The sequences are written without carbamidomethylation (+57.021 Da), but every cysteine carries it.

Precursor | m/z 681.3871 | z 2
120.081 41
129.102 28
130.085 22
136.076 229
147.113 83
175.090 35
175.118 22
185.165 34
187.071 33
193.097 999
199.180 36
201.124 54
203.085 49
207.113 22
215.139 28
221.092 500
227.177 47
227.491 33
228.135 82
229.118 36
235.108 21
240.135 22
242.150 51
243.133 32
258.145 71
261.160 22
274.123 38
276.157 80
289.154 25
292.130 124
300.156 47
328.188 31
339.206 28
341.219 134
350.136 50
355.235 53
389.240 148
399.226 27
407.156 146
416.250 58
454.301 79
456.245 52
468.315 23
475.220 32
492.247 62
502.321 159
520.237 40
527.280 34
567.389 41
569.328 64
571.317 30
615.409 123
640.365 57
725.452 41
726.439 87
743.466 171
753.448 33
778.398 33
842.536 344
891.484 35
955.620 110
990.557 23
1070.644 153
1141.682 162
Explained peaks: 147.113: y1, 276.157: y2, 389.240: y3, 502.321: y4, 615.409: y5, 743.466: y6, 842.536: y7, 955.620: y8, 1070.644: y9, 1141.682: y10, 221.092: b2, 292.130: b3, 407.156: b4, 520.237: b5, 129.102: y1-H2O, 130.085: y1-NH3, 258.145: y2-H2O, 725.452: y6-H2O, 726.439: y6-NH3, 193.097: a2, 492.247: a5, 187.071: int. AD, 199.180: int. LL-CO, 201.124: int. DI-CO, 207.113: int. YA-CO, 215.139: int. LE-CO, 227.177: int. LL, 228.135: int. VQ, 229.118: int. DI, 235.108: int. YA, 242.150: int. QL, 243.133: int. LE, 300.156: int. ADI, 328.188: int. DIV, 341.219: int. IVQ, 350.136: int. YAD, 355.235: int. QLL, 399.226: int. ADIV, 454.301: int. IVQL, 456.245: int. DIVQ, 468.315: int. QLLL, 136.076: imm(Y)
First choice: GYADIVQLLLEK - very strong
PTMs: none
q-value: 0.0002
Protein's organism: Bos taurus
Observed mass: 1360.760 Da

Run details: Source organism: Bos taurus. Recorded for this sample: strain: Holstein; material: rumen epithelium. The proteins had been digested by trypsin. Mass spectrometer: Q Exactive HF. Fragmentation method: HCD.